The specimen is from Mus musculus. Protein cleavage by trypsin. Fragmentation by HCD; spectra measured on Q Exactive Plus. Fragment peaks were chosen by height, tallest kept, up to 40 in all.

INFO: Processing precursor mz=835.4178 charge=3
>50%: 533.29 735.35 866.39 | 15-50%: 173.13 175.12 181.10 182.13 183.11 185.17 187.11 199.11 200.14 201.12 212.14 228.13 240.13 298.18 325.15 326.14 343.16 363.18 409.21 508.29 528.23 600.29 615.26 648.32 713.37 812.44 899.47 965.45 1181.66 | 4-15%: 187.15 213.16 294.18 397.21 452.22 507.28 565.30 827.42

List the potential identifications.
1. LVEEEIVSPSDLDLVMSDGLGMR (near certain)

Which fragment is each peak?
866.39	y8
735.35	y7
533.29	y5
528.23	int(PSDLD)
965.45	y9
713.37	b6
343.16	int(DGLG)
648.32	y6
600.29	b5
812.44	b7
228.13	int(GLG)
175.12	y1
185.17	a2
187.11	int(VS)
899.47	b8
363.18	y3
213.16	b2